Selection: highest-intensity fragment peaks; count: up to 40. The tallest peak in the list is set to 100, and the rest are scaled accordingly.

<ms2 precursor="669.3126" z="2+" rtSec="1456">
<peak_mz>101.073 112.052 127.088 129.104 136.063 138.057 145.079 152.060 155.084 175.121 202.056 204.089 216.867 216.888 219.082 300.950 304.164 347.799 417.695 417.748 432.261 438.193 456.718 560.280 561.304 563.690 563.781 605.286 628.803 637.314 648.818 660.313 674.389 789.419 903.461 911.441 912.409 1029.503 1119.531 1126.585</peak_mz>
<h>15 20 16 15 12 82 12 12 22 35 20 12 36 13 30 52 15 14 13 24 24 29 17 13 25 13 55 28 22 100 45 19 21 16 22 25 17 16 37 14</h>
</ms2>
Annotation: 155.08 (b2-CH4SO); 175.12 (y1); 219.08 (b2); 304.16 (y2); 432.26 (y3); 560.28 (y9++); 561.30 (y4); 637.31 (prec-CH4SO++); 660.31 (prec-H2O++); 674.39 (y5); 789.42 (y6); 903.46 (y7); 1119.53 (y9)
Peptide matches:
  AM(ox)DTNDIEKER | 0.99
PTMs: oxidation on M2 | Chemical formula: C52H88N16O23S | Intensity explained: 37% | Backbone bonds with an ion: 8 of 10

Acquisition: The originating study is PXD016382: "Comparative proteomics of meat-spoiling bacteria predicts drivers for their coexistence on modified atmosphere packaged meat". Conditions of this sample: material: bacterial cells; medium: meat simulation medium; time: exponential growth phase. Proteolysis: trypsin. Which instrument and fragmentation? Q Exactive HF-X and HCD.